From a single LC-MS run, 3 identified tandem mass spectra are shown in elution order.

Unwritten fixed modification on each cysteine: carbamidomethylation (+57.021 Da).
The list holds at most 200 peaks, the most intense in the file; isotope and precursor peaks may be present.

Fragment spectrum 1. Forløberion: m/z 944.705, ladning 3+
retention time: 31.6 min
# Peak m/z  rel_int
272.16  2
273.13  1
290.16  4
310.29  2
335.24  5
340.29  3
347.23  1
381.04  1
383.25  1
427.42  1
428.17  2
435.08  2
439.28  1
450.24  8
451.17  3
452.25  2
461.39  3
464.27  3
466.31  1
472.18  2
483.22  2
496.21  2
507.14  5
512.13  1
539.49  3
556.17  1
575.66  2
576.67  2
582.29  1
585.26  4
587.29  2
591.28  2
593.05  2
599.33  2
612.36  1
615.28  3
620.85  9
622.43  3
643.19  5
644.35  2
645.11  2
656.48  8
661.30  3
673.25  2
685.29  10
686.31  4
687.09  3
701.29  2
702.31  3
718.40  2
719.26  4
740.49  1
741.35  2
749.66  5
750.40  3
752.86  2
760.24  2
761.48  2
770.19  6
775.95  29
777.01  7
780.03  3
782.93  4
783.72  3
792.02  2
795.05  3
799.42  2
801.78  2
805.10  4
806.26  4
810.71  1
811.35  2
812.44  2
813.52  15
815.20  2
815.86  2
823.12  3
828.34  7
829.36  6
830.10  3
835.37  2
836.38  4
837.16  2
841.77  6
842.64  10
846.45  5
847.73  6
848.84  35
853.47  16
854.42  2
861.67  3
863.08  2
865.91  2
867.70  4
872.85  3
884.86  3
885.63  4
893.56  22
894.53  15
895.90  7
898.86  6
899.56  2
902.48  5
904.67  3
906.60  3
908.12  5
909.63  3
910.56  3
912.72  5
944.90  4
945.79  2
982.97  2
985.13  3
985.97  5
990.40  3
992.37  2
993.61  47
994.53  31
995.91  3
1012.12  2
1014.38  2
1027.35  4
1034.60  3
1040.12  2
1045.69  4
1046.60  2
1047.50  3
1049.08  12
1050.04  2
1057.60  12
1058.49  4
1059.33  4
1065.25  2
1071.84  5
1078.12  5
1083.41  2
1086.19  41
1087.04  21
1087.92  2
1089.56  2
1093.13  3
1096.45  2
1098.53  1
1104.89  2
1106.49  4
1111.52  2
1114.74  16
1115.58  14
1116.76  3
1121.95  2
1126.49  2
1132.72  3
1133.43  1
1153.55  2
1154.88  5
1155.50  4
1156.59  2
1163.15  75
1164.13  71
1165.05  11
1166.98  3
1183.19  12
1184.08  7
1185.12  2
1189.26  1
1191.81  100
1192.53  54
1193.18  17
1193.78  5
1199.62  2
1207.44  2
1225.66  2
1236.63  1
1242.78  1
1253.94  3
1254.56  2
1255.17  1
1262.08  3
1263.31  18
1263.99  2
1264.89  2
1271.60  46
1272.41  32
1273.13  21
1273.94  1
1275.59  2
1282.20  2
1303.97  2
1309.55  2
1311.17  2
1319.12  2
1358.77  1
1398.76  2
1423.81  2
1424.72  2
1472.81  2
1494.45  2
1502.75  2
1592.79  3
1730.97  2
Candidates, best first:
#1 CECGPGGQVTCQEGAACRPYEECR isolated at M+1: 0.90
PTMs: only the fixed ones
Explained intensity: 37%
Fragment ions:
b2	290.16
y2	335.24
b3	450.24
b3 M+1	451.17
y3	464.27
b4	507.14
y9 2+	620.85
y10 2+	656.48
b6	661.30
y11 2+	685.29
y20 3+	775.95
y13 2+	813.52
y6	853.47
y6 M+1	854.42
y14 2+	893.56
y16 2+	993.61
y17 2+	1057.60
y18 2+	1086.19
y19 2+	1114.74
y20 2+	1163.15
y21 2+	1191.81
y22 2+	1271.60

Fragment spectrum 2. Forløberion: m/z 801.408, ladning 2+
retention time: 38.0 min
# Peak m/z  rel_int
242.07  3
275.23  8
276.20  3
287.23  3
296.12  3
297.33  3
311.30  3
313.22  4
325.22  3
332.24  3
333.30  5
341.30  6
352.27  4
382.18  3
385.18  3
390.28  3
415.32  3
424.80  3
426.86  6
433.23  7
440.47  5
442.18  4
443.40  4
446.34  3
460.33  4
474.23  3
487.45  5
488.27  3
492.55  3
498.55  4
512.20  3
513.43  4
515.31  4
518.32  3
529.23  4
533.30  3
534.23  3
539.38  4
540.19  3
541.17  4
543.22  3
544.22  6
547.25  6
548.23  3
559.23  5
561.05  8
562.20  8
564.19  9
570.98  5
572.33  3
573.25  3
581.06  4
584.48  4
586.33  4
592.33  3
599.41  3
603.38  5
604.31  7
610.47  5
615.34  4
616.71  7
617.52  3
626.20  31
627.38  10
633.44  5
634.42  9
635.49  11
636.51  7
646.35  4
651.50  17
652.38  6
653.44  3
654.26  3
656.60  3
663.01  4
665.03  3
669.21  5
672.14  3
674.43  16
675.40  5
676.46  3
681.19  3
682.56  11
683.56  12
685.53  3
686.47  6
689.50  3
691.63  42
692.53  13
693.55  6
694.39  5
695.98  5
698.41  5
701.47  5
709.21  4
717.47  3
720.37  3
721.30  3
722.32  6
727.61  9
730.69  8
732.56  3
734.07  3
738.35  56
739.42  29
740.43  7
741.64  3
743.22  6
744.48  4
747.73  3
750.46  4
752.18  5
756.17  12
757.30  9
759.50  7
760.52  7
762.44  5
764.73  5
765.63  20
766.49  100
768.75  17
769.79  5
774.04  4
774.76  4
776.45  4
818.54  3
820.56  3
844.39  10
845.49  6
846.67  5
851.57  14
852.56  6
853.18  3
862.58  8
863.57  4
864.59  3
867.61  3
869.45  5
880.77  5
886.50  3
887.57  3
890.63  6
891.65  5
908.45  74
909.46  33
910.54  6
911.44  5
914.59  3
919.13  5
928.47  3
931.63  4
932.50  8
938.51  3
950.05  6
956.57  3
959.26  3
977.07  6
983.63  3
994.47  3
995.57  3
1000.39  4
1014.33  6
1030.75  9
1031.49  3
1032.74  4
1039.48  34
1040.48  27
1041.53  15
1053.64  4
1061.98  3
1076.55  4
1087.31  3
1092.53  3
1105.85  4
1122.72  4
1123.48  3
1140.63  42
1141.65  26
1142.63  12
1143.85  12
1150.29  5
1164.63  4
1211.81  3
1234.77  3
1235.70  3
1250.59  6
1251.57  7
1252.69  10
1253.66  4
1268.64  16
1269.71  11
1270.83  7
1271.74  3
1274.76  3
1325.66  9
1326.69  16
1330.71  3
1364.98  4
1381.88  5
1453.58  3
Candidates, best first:
#1 AFIQTMGISSSSDKK isolated at M+2: 0.99
PTMs: none
Explained intensity: 37%
Fragment ions:
y2	275.23
b3	332.24
y3	390.28
y5	564.19
y6-NH3	634.42
y6	651.50
y6 M+1	652.38
b6-H2O	674.43
y13-H2O 2+	682.56
y13 2+	691.63
b14 2+	727.61
y7	738.35
y7 M+1	739.42
y14-H2O 2+	756.17
b8-H2O	844.39
y8	851.57
y8 M+1	852.56
b8	862.58
b8 M+1	863.57
y9	908.45
y9 M+1	909.46
b9-NH3	932.50
y10	1039.48
y10 M+1	1040.48
y11	1140.63
y11 M+1	1141.65
y12	1268.64
y12 M+1	1269.71
b13	1325.66

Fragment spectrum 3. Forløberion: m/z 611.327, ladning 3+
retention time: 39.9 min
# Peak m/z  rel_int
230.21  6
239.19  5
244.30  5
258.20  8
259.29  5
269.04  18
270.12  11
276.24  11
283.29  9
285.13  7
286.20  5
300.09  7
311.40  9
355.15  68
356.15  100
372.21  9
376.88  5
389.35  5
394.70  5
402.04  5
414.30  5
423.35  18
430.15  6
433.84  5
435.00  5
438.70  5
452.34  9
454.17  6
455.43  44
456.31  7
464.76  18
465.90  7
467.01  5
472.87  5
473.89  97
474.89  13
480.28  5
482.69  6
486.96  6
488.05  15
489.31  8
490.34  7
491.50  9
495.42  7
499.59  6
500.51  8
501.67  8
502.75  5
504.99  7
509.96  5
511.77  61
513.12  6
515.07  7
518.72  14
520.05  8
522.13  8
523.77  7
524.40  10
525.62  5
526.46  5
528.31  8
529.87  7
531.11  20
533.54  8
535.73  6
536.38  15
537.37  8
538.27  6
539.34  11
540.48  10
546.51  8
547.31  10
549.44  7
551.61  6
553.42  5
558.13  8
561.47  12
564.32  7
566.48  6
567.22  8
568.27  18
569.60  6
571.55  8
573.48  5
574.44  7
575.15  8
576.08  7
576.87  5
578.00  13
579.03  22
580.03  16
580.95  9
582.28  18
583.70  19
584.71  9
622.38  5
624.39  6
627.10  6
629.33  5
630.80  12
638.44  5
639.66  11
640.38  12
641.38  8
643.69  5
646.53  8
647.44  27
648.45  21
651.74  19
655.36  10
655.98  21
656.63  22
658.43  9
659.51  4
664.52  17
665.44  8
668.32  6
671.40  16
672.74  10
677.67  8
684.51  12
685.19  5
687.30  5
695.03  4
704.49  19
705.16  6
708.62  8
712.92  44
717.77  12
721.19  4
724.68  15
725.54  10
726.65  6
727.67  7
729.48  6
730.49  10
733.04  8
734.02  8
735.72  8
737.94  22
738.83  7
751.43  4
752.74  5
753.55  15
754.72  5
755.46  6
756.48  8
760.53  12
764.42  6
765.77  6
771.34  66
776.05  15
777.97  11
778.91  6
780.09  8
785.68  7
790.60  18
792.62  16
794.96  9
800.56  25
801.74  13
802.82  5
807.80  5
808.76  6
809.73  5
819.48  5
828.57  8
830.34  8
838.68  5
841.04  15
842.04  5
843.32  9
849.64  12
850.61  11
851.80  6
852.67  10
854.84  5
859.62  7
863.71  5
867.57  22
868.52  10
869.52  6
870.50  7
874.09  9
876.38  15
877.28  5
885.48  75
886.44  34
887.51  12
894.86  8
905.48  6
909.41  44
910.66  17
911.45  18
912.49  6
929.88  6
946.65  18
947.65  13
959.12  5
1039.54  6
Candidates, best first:
#1 EIDRGSLNPGKQLFEK isolated at M+1: 0.98
PTMs: none
Explained intensity: 19%
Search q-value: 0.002
Fragment ions:
y2	276.24
y3	423.35
y8 2+	473.89
y9 2+	531.11
y4	536.38
y11 2+	630.80
b6	658.43
y5	664.52
y5 M+1	665.44
b7	771.34
y6	792.62
y14 2+	794.96
y7	849.64
b8	885.48
b8 M+1	886.44
y8	946.65
y8 M+1	947.65
b10	1039.54

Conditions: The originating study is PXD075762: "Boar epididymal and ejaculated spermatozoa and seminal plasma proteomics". Sample species: Sus scrofa domesticus. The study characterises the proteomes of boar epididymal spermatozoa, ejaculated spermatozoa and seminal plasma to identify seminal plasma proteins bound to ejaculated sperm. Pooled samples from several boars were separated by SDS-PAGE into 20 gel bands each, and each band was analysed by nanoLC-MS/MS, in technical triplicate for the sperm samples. The sample: strain: Pietrain; material: ejaculated spermatozoa; health: mature fertile; fraction: gel band 3; extract: SDS extraction, SDS-PAGE in-gel tryptic digest. The proteins had been digested by trypsin. Instrument: LTQ Orbitrap Velos, CID. Low-resolution MS/MS; allow 0.5 m/z on fragment masses.